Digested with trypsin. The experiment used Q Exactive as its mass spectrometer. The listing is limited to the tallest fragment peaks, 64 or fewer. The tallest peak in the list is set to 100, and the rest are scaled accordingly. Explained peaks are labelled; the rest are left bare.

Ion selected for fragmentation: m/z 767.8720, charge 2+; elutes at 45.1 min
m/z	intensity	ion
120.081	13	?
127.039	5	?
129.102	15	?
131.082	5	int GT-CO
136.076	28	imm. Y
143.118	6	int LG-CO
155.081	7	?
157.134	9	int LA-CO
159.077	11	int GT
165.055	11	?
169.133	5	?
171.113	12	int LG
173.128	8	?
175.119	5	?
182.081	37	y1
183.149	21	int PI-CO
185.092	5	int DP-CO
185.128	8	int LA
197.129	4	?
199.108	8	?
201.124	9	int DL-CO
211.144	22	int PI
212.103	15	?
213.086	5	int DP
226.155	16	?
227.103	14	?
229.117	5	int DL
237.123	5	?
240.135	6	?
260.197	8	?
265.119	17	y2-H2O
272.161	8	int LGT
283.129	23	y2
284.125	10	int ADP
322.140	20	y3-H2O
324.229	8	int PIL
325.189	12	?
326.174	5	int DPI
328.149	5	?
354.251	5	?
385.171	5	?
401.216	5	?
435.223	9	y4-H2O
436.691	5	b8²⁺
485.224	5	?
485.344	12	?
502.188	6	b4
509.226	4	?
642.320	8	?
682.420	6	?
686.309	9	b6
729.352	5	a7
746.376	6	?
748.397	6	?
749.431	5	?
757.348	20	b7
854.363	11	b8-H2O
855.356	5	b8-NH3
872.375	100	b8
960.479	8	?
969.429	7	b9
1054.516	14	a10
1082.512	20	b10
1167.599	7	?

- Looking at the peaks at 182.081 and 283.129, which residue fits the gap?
  Observed 101.048, residue mass 101.048, matched to threonine (T).

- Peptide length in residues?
  Number of residues: 14.

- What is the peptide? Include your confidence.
  - DDRDLAADPILGTY (prob. 99%)